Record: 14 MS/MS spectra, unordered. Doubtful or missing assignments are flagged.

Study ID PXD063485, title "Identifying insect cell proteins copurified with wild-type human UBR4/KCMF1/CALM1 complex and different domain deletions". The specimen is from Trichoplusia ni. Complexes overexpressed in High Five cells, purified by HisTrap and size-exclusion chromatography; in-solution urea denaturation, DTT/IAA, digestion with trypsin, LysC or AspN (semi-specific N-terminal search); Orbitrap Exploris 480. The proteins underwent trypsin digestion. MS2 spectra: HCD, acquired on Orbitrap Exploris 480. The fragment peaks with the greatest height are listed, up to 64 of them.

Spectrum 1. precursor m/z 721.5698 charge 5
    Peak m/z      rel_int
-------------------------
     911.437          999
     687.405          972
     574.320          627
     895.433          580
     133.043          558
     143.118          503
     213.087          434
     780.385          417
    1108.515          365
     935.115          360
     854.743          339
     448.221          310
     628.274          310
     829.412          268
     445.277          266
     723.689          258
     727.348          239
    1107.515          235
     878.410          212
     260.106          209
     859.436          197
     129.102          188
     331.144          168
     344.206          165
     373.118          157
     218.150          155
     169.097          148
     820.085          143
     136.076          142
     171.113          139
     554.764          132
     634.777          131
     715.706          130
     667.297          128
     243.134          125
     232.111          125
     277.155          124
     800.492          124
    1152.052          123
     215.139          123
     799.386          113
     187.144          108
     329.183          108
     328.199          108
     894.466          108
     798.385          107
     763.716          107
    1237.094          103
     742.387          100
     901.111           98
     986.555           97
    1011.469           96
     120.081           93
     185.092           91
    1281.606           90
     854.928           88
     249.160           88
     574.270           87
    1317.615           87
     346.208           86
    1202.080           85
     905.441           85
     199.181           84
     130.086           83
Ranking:
  AVC[Carbamidomethyl]VEAGMIALRRSATAVTHEDFMDAILEVQAK via the M+1 peak (90%)
Measured neutral mass: 3602.813 Da (M+1 peak)
Assigned peaks: 120.08 [F immonium], 129.10 [y1-H2O], 130.09 [y1-NH3], 133.04 [C(cam) immonium], 143.12 [a2], 171.11 [b2], 215.14 [internal LE-CO], 218.15 [y2], 232.11 [internal VC[Carbamidomethyl]-CO], 243.13 [internal LE], 260.11 [internal VC[Carbamidomethyl]], 328.20 [y3-H2O], 329.18 [y3-NH3], 331.14 [b3], 344.21 [y6 2+], 346.21 [y3], 445.28 [y4], 574.32 [y5], 687.41 [y6], 780.39 [b22 3+], 800.49 [y7], 829.41 [b23 3+], 911.44 [b25 3+], 935.12 [b26 3+], 986.56 [y9]

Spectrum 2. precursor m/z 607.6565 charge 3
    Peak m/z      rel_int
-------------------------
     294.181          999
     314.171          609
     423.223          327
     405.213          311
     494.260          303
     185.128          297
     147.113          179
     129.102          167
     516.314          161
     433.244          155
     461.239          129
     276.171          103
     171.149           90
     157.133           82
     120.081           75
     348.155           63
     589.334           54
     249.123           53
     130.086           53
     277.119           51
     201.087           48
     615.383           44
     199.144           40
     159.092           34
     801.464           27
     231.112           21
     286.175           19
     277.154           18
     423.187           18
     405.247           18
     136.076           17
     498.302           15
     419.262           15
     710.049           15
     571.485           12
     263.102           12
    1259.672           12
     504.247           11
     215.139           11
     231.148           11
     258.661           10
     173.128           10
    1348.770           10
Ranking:
  VVFDTGSSNLWVPSK[Carbamidomethyl]K (75%)
  another sequence or form (25%)
Measured neutral mass: 1819.948 Da
Assigned peaks: 120.08 [F immonium], 129.10 [y1-H2O], 130.09 [y1-NH3], 147.11 [y1], 159.09 [W immonium], 171.15 [a2], 199.14 [b2], 258.66 [y4 2+], 419.26 [y3], 433.24 [a4], 461.24 [b4], 498.30 [y4-H2O], 516.31 [y4], 615.38 [y5], 801.46 [y6], 1259.67 [y11]

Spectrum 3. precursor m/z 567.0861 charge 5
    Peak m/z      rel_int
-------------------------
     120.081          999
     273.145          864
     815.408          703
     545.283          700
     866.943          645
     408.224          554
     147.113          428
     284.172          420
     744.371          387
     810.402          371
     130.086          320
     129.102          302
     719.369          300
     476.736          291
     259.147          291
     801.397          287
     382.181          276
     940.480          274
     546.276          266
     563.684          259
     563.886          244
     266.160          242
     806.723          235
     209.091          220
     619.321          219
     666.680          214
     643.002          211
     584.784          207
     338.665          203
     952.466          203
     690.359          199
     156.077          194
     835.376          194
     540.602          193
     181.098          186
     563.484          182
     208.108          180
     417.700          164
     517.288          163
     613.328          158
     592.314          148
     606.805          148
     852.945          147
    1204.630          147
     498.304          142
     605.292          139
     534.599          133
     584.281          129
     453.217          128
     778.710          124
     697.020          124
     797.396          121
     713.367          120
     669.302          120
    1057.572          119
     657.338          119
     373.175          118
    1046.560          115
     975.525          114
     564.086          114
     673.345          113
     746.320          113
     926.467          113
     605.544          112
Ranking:
  QPS[Dehydrated]LHMSAAAASRDITLFHAMDTLHK (40%)
  QPSLHMS[Dehydrated]AAAASRDITLFHAMDTLHK (35%)
  another sequence or form (25%)
Measured neutral mass: 2830.394 Da
Assigned peaks for the leading candidate: 120.08 [F immonium], 129.10 [y1-H2O], 130.09 [y1-NH3], 147.11 [y1], 208.11 [b2-H2O], 209.09 [b2-NH3], 266.16 [y2-H2O], 273.15 [b5 2+], 284.17 [y2], 338.67 [b6 2+], 373.18 [b7-H2O 2+], 382.18 [b7 2+], 408.22 [b4], 417.70 [b8 2+], 453.22 [b9 2+], 476.74 [y8 2+], 498.30 [y4], 517.29 [a5], 540.60 [b16 3+], 545.28 [b5], 563.48 [precursor-H2O 5+], 563.68 [precursor-NH3 5+], 563.89 [precursor-NH3 5+ 13C], 564.09 [precursor-NH3 5+ 13C2], 613.33 [y5], 619.32 [y16 3+], 643.00 [y17 3+], 657.34 [y11 2+], 666.68 [y18 3+], 690.36 [y19 3+], 719.37 [y20 3+], 744.37 [y6], 778.71 [b22 3+], 797.40 [y7-H2O], 801.40 [b16-H2O 2+], 810.40 [b16 2+], 815.41 [y7], 866.94 [b17 2+], 940.48 [b18 2+], 952.47 [y8]

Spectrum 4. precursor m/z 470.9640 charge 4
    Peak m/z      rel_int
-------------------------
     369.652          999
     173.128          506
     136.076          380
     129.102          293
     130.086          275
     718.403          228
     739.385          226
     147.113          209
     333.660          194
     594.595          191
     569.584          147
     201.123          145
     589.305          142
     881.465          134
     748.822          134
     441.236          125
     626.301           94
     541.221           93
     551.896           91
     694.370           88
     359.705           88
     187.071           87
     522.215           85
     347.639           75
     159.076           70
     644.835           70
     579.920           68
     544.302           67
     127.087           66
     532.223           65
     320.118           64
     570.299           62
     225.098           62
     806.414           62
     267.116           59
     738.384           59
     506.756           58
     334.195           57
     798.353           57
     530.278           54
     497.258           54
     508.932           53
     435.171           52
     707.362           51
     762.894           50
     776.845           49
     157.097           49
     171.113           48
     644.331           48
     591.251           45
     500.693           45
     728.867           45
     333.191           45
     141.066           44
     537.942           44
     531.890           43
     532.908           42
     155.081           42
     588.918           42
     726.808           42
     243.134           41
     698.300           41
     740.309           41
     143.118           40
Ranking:
  VGEVTVDMMYGGMRGIK with a calcium ion in place of two protons (+37.947 Da) (unlocalised) (90%)
Measured neutral mass: 1879.827 Da
Assigned peaks: 129.10 [a2], 130.09 [y1-NH3], 136.08 [Y immonium], 147.11 [y1], 157.10 [b2], 359.71 [y7 2+], 441.24 [y8 2+], 506.76 [y9 2+], 594.60 [y16 3+], 698.30 [y12 2+], 718.40 [y7], 740.31 [y13-NH3 2+], 748.82 [y13 2+], 798.35 [y14 2+], 881.47 [y8]

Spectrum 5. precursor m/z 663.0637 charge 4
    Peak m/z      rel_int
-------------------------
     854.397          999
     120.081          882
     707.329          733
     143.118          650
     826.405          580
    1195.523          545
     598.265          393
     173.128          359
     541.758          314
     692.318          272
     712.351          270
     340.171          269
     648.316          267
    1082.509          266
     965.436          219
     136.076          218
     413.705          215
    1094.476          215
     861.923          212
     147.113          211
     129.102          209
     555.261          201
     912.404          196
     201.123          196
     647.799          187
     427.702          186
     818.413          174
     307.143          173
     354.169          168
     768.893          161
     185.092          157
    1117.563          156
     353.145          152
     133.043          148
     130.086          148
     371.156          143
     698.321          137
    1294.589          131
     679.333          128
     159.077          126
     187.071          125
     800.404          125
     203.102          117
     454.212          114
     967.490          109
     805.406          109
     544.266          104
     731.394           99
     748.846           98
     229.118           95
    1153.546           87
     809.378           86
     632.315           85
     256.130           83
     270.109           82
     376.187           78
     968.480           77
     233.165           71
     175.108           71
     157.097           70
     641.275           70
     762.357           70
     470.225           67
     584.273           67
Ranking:
  [Carbamidomethyl]-IC[Carbamidomethyl]RGYFIDATTVTEC[Carbamidomethyl]LHTFC[Carbamidomethyl]K (65%)
  another sequence or form (35%)
Measured neutral mass: 2648.226 Da
Assigned peaks: 120.08 [F immonium], 129.10 [y1-H2O], 130.09 [y1-NH3], 133.04 [C(cam) immonium], 136.08 [Y immonium], 143.12 [a1], 147.11 [y1], 159.08 [internal DA-CO], 173.13 [internal TV-CO], 175.11 [internal TT-CO], 185.09 [internal TT-H2O], 187.07 [internal DA], 201.12 [internal TV], 203.10 [internal TT], 229.12 [internal ID], 307.14 [y2], 354.17 [b5 2+], 376.19 [internal FID], 427.70 [b6 2+], 454.21 [y3], 541.76 [b8 2+], 544.27 [b4], 555.26 [y4], 598.27 [y9 2+], 647.80 [y10 2+], 679.33 [a5], 692.32 [y5], 698.32 [y11 2+], 707.33 [b5], 748.85 [y12 2+], 805.41 [y6], 826.41 [a6], 854.40 [b6], 965.44 [y7], 967.49 [b7], 1082.51 [b8], 1094.48 [y8], 1153.55 [b9], 1195.52 [y9], 1294.59 [y10]

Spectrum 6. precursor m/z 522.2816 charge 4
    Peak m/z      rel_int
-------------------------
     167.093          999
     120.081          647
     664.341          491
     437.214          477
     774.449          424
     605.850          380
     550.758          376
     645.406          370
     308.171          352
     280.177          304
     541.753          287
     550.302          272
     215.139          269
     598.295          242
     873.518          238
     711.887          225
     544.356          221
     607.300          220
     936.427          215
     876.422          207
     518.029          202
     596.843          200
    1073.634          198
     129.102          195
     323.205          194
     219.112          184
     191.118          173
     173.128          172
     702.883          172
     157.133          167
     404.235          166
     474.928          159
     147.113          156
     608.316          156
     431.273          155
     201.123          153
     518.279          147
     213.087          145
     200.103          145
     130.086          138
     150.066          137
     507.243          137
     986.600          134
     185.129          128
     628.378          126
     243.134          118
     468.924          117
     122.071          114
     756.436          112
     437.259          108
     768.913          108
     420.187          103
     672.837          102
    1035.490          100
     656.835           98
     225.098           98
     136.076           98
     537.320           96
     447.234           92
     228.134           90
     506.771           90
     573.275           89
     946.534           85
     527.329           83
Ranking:
  H[Carbamidomethyl]LEINPDHSIVETLRQK (50%)
  [Carbamidomethyl]-HLEINPDHSIVETLRQK (20%)
  another sequence or form (30%)
Measured neutral mass: 2085.097 Da
Assigned peaks for the leading candidate: 129.10 [y1-H2O], 130.09 [y1-NH3], 147.11 [y1], 167.09 [a1], 173.13 [internal SI-CO], 201.12 [internal SI], 213.09 [internal PD], 215.14 [internal TL], 219.11 [b3 2+], 225.10 [internal HS], 228.13 [internal IN], 243.13 [internal LE], 280.18 [a2], 308.17 [b2], 323.21 [y5 2+], 404.24 [y10 3+], 431.27 [y3], 437.21 [b3], 437.26 [y7 2+], 474.93 [y12 3+], 507.24 [b8 2+], 518.03 [precursor-NH3 4+], 518.28 [precursor-NH3 4+ 13C], 527.33 [y4-NH3], 537.32 [y9 2+], 541.75 [b9-H2O 2+], 544.36 [y4], 550.30 [b4], 550.76 [b9 2+], 596.84 [y10-H2O 2+], 598.30 [b10-H2O 2+], 605.85 [y10 2+], 607.30 [b10 2+], 628.38 [y5-NH3], 645.41 [y5], 656.84 [b11 2+], 664.34 [b5], 702.88 [y12-H2O 2+], 711.89 [y12 2+], 756.44 [y6-H2O], 768.91 [y13 2+], 774.45 [y6], 873.52 [y7], 876.42 [b7], 986.60 [y8], 1073.63 [y9]

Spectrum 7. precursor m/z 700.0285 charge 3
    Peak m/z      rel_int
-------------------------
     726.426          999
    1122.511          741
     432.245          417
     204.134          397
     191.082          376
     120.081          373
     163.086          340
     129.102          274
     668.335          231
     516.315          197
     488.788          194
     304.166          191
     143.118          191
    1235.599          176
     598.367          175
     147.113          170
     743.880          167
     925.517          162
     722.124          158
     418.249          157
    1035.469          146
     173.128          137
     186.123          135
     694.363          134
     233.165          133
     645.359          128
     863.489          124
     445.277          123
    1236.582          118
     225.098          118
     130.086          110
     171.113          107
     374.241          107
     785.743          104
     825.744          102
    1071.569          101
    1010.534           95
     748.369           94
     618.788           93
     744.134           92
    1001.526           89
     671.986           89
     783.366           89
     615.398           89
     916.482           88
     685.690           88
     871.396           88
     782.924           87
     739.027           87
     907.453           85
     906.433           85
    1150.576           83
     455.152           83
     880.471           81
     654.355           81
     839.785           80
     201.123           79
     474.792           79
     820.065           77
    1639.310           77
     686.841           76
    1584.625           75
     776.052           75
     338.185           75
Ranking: no peptide assigned
Measured neutral mass: 2097.064 Da

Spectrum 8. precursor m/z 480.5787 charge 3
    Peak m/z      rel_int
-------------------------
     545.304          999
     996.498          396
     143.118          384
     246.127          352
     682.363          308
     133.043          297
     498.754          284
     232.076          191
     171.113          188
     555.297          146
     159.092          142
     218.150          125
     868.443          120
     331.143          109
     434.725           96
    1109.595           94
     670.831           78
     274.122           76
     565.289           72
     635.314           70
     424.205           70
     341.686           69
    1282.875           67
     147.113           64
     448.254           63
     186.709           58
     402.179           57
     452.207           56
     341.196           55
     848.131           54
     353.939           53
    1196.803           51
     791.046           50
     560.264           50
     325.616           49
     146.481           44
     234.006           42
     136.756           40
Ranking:
  VAC[Carbamidomethyl]IGAWHPSRVS (99%)
Error: +0.2 ppm
Measured neutral mass: 1438.714 Da
Assigned peaks: 133.04 [C(cam) immonium], 143.12 [a2], 159.09 [W immonium], 171.11 [b2], 232.08 [internal AC[Carbamidomethyl]], 246.13 [internal C[Carbamidomethyl]I-CO], 274.12 [internal C[Carbamidomethyl]I], 331.14 [b3], 341.20 [internal PSR], 341.69 [y6 2+], 402.18 [internal AC[Carbamidomethyl]IG], 434.73 [y7 2+], 448.25 [y4], 452.21 [internal GAWH], 498.75 [y9 2+], 545.30 [y5], 555.30 [y10 2+], 635.31 [y11 2+], 670.83 [y12 2+], 682.36 [y6], 868.44 [y7], 996.50 [y9], 1109.60 [y10]

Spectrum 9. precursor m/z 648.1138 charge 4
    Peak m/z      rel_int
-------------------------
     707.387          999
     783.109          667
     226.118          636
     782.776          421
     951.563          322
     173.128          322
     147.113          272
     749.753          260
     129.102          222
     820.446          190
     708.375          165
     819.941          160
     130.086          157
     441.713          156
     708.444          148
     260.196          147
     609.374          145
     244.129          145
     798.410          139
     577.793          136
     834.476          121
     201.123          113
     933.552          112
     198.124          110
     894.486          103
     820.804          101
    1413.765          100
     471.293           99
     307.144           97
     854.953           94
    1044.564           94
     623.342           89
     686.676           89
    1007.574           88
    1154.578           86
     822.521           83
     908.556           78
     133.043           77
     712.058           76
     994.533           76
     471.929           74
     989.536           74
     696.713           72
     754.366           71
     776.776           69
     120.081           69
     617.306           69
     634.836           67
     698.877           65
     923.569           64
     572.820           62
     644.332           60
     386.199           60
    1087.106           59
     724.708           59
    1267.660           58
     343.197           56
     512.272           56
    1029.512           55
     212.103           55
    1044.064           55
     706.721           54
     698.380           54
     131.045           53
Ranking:
  [Carbamyl]-SIVIRPLEPQPATHLAREFMIK (85%)
  another sequence or form (15%)
Error: -0.0 ppm
Measured neutral mass: 2588.426 Da
Assigned peaks: 120.08 [F immonium], 129.10 [y1-H2O], 130.09 [y1-NH3], 131.05 [b1], 147.11 [y1], 226.12 [b2-H2O], 244.13 [b2], 260.20 [y2], 343.20 [b3], 471.93 [y12 3+], 572.82 [y9 2+], 623.34 [y10 2+], 698.38 [y12-H2O 2+], 698.88 [y12-NH3 2+], 707.39 [y12 2+], 712.06 [y18 3+], 749.75 [y19 3+], 782.78 [y20 3+], 783.11 [y20 3+ 13C], 819.94 [y14 2+], 820.45 [y14 2+ 13C], 822.52 [b7], 894.49 [y7], 923.57 [a8], 933.55 [b8-H2O], 951.56 [b8], 989.54 [y17 2+], 1007.57 [y8], 1413.77 [y12]

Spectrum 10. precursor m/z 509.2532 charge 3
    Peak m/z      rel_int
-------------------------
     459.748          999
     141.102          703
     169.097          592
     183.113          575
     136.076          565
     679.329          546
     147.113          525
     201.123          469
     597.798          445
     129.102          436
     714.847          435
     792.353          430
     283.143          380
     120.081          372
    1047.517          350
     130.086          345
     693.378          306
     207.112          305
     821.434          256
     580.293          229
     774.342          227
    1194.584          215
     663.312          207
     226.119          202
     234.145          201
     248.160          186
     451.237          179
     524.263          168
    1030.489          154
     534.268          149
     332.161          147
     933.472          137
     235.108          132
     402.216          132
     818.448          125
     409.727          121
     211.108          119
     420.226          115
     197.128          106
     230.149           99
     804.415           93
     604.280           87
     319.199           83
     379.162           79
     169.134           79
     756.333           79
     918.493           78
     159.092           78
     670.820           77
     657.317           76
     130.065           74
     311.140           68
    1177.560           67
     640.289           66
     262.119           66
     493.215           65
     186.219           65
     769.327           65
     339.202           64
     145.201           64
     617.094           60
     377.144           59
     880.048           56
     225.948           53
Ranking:
  PAYFNDSQRQATK (99%)
Error: +3.7 ppm
Measured neutral mass: 1524.738 Da
Assigned peaks: 120.08 [F immonium], 129.10 [y1-H2O], 130.09 [y1-NH3], 136.08 [Y immonium], 141.10 [a2], 147.11 [y1], 169.10 [b2], 207.11 [internal AY-CO], 230.15 [y2-H2O], 235.11 [internal AY], 248.16 [y2], 262.12 [internal FN], 283.14 [internal YF-CO], 311.14 [internal YF], 319.20 [y3], 332.16 [b3], 377.14 [internal FND], 409.73 [y7 2+], 524.26 [y9 2+], 597.80 [y10 2+], 604.28 [b10 2+], 670.82 [y11-NH3 2+], 679.33 [y11 2+], 714.85 [y12 2+], 818.45 [y7], 933.47 [y8], 1030.49 [y9-NH3], 1047.52 [y9], 1177.56 [y10-NH3], 1194.58 [y10]

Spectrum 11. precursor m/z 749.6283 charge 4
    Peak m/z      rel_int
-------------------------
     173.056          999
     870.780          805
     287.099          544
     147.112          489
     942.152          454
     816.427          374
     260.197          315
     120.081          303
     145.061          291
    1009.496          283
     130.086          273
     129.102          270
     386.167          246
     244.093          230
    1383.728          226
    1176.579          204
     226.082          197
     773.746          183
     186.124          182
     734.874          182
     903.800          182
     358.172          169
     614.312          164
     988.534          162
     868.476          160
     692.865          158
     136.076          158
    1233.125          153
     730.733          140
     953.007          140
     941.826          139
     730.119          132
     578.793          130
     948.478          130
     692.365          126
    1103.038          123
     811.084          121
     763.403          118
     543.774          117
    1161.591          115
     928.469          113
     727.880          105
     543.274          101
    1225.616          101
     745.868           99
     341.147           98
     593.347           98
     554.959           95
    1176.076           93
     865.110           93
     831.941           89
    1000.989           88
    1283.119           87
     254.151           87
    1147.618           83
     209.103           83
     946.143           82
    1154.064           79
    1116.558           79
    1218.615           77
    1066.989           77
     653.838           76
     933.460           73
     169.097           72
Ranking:
  [Carbamyl]-ENVYEELRASVHAAPQFRFDWFLK (40%)
  another sequence or form (60%)
Measured neutral mass: 2994.484 Da
Assigned peaks: 120.08 [F immonium], 129.10 [y1-H2O], 130.09 [y1-NH3], 136.08 [Y immonium], 145.06 [a1], 147.11 [y1], 169.10 [internal AP], 173.06 [b1], 209.10 [internal HA], 260.20 [y2], 287.10 [b2], 358.17 [a3], 386.17 [b3], 554.96 [y13 3+], 593.35 [y4], 692.37 [y10 2+], 692.87 [y10 2+ 13C], 727.88 [y11 2+], 763.40 [y12 2+], 816.43 [y20 3+], 831.94 [y13 2+], 870.78 [y21 3+], 903.80 [y22 3+], 941.83 [y23 3+], 1383.73 [y10]

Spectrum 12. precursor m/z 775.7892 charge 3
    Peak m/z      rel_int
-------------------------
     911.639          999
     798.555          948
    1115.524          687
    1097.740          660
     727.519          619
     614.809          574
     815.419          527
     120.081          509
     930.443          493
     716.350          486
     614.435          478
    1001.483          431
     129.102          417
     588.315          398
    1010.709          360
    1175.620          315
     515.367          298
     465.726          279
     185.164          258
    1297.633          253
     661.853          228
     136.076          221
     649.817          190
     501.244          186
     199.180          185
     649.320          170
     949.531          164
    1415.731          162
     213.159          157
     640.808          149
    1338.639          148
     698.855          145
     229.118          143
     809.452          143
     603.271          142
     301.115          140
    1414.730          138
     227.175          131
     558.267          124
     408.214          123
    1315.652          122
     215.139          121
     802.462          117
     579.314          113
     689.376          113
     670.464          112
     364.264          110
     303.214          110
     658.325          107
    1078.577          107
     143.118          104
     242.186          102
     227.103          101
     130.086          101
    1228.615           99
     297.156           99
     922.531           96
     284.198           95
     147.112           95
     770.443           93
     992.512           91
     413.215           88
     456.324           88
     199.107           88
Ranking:
  [Carbamyl]-SVRGC[Carbamidomethyl]IVDANLSVLALVIVRK (35%)
  another sequence or form (65%)
Measured neutral mass: 2324.346 Da
Assigned peaks: 129.10 [y1-H2O], 130.09 [y1-NH3], 147.11 [y1], 185.16 [internal IV-CO], 213.16 [internal IV], 284.20 [internal VLA], 301.12 [internal DAN], 303.21 [y2], 364.26 [y6 2+], 408.21 [b7 2+], 456.32 [y8 2+], 465.73 [b8 2+], 501.24 [b9 2+], 515.37 [y4], 558.27 [b10 2+], 603.27 [b5], 614.44 [y5], 614.81 [b11 2+], 649.32 [b12-H2O 2+], 649.82 [b12-NH3 2+], 658.33 [b12 2+], 698.86 [b13-H2O 2+], 716.35 [b6], 727.52 [y6], 798.56 [y7], 815.42 [b7], 911.64 [y8], 930.44 [b8], 1001.48 [b9], 1010.71 [y9], 1097.74 [y10], 1115.52 [b10], 1228.62 [b11], 1297.63 [b12-H2O], 1315.65 [b12]

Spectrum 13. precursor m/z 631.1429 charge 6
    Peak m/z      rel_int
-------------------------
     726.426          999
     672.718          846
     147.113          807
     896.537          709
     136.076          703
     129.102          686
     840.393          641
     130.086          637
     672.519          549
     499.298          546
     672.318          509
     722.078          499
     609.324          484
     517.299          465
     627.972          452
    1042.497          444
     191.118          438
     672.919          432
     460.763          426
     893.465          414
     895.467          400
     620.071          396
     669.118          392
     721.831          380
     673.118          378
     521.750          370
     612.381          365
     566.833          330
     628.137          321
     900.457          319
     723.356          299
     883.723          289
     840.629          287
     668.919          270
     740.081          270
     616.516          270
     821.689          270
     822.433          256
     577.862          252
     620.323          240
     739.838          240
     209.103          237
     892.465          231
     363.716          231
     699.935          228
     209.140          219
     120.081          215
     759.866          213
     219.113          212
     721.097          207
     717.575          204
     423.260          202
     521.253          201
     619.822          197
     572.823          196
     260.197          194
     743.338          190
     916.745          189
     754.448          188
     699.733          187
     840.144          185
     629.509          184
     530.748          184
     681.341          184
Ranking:
  ARGITINVAHVEYQTEARHYGHTDC[Carbamidomethyl]PGHADYIK via the M+2 peak (90%)
Measured neutral mass: 3780.814 Da (M+2 peak)
Assigned peaks: 129.10 [y1-H2O], 130.09 [y1-NH3], 136.08 [Y immonium], 147.11 [y1], 191.12 [b4-NH3 2+], 209.10 [internal AH], 260.20 [y2], 363.72 [b7 2+], 423.26 [y3], 499.30 [b5], 517.30 [b10 2+], 530.75 [y9 2+], 566.83 [b11 2+], 609.32 [y5], 612.38 [b6], 627.97 [precursor-NH3 6+], 628.14 [precursor-NH3 6+ 13C], 726.43 [b7], 743.34 [y19 3+], 896.54 [b9], 900.46 [y8]

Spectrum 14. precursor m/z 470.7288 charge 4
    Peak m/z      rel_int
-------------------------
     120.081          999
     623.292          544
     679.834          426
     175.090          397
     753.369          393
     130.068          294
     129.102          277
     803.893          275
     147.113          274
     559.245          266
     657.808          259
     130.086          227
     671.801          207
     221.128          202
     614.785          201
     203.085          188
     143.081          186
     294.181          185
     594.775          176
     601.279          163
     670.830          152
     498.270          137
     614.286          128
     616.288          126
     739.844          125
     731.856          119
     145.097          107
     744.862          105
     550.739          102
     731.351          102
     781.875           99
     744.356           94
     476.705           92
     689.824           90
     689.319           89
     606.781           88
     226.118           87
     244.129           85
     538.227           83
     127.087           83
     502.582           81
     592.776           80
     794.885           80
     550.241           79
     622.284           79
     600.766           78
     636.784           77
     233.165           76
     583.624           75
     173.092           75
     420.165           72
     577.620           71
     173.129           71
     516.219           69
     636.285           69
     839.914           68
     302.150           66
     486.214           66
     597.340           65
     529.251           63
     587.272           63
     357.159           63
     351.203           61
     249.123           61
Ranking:
  MAATFIGNSTAIQELFK, carrying a calcium ion in place of two protons (+37.947 Da) at an undetermined site (90%)
Measured neutral mass: 1878.886 Da
Assigned peaks: 120.08 [F immonium], 129.10 [y1-H2O], 130.09 [y1-NH3], 143.08 [internal AA], 145.10 [internal AT-CO], 147.11 [y1], 173.09 [internal AT], 175.09 [a2], 203.09 [b2], 221.13 [internal TF-CO], 226.12 [internal AAT-H2O], 244.13 [internal AAT], 249.12 [internal TF], 294.18 [y2], 357.16 [b4-H2O], 529.25 [y9-NH3 2+], 614.29 [y11-H2O 2+], 614.79 [y11-NH3 2+], 623.29 [y11 2+], 670.83 [y12-H2O 2+], 679.83 [y12 2+], 744.86 [y13-NH3 2+], 753.37 [y13 2+], 794.89 [y14-H2O 2+], 803.89 [y14 2+]